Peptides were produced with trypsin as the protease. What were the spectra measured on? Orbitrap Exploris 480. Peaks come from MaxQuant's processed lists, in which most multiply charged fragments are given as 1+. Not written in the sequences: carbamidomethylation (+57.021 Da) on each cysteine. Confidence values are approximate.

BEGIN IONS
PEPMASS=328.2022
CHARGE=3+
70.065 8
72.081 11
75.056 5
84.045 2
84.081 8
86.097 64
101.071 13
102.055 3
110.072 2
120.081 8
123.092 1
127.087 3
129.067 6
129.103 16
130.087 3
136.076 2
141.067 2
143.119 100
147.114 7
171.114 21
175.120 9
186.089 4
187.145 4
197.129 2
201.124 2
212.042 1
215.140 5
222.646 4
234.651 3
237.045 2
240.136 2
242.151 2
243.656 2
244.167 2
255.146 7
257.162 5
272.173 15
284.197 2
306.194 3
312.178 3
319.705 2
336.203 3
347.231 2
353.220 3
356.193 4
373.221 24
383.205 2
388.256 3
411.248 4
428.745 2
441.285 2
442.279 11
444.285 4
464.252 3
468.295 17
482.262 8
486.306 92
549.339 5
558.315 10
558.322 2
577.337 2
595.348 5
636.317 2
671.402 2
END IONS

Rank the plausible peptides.
(pyro)-QKELLLQK
How sure: 90%
Not ruled out: none found

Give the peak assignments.
84.045: a1, 84.081: imm K-NH3, 86.097: imm L/I, 101.071: imm Q, 102.055: imm E, 129.103: y1-H2O, 130.087: y1-NH3, 147.114: y1, 240.136: b2, 257.162: y2-H2O, 388.256: y3, 464.252: b4-H2O, 482.262: b4, 577.337: b5-H2O, 595.348: b5

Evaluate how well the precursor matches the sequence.
The m/z calculates to 328.2026, so the error is -1.1 ppm.

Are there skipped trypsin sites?
The chain stayed uncut after K2, which makes 1.

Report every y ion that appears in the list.
y1 and y3.